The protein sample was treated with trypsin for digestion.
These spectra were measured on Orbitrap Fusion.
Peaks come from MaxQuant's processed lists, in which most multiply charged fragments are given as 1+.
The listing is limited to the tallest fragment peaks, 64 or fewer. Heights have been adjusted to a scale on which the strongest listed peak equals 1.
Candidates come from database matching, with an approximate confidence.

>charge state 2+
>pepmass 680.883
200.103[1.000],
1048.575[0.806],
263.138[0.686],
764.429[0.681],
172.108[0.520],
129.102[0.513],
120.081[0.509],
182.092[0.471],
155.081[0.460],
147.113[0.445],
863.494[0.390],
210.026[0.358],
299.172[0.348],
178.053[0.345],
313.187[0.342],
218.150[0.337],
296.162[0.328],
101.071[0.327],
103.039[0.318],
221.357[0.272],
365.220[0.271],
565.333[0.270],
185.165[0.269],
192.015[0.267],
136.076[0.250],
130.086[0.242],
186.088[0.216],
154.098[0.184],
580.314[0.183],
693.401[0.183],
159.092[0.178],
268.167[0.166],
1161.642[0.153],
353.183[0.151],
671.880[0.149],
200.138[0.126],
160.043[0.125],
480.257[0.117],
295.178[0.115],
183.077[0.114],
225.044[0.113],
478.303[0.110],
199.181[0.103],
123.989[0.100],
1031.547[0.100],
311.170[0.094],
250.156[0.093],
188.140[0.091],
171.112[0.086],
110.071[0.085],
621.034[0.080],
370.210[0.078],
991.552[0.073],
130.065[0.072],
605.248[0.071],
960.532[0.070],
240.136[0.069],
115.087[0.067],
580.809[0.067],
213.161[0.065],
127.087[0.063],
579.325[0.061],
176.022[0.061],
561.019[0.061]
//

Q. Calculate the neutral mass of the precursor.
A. 1359.751 Da, the result of (m/z minus 1.00728) times 2.

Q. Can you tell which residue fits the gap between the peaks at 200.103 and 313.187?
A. The peaks are 113.084 apart, matching leucine or isoleucine (L/I) with residue mass 113.084.

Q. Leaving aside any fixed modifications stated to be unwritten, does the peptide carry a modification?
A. No, none.

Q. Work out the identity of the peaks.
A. 147.113 (y1 +K), 218.150 (y2 +A), 365.220 (y3 +F), 478.303 (y4 +L), 565.333 (y5 +S), 693.401 (y6 +Q), 764.429 (y7 +A), 863.494 (y8 +V), 991.552 (y9 +Q), 1048.575 (y10 +G), 1161.642 (y11 +I), 200.103 (b2 +QA), 313.187 (b3 +I), 370.210 (b4 +G), 129.102 (y1-H2O), 130.086 (y1-NH3), 200.138 (y2-H2O), 1031.547 (y10-NH3), 182.092 (b2-H2O), 183.077 (b2-NH3), 295.178 (b3-H2O), 296.162 (b3-NH3), 353.183 (b4-NH3), 480.257 (b5-H2O), 579.325 (b6-H2O), 580.314 (b6-NH3), 101.071 (a1), 172.108 (a2), 671.880 (precursor-H2O++), 171.112 (internal IG), 186.088 (internal GQ), 299.172 (internal IGQ), 120.081 (immonium F)

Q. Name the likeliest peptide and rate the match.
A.
* QAIGQVAQSLFAK - high

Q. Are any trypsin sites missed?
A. There are none.

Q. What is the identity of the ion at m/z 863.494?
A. m/z 863.494: y8, the last 8 residues (VAQSLFAK), charge 1+.